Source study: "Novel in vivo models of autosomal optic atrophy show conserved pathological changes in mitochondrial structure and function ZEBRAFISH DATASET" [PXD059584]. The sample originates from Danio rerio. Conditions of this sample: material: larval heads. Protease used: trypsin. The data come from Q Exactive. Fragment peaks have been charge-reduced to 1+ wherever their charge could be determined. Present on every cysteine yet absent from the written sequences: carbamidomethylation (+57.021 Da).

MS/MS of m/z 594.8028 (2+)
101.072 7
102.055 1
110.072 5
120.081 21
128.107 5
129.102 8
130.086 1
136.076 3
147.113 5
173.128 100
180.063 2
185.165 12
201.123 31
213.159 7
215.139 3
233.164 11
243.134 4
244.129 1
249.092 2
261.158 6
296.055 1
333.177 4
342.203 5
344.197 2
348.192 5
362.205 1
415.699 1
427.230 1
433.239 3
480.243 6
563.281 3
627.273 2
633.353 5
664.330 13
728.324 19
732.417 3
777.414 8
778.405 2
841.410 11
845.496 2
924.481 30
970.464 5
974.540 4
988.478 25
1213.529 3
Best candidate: TVFLTM[Oxidation]FGEK
Confidence: 99%
Modified residues: oxidation on M6
Chemical formula: C55H85N11O16S
Precursor mass error: +1.2 ppm
Explained intensity: 80%
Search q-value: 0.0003
Specificity: one end was not made by the enzyme
Order not shown by the fragments: T1-V2, G8-E9
Ions assigned: 147.113: y1 +K; 333.177: y3 +GE; 480.243: y4 +F; 627.273: y5 +M[Oxidation]; 728.324: y6 +T; 841.410: y7 +L; 988.478: y8 +F; 201.123: b2 +TV; 348.192: b3 +F; 129.102: y1-H2O; 130.086: y1-NH3; 563.281: y5-CH4SO; 664.330: y6-CH4SO; 777.414: y7-CH4SO; 924.481: y8-CH4SO; 970.464: y8-H2O; 173.128: a2; 215.139: int(LT); 233.164: int(FL-CO); 261.158: int(FL); 344.197: int(FLT-H2O); 362.205: int(FLT); 102.055: immonium E; 120.081: immonium F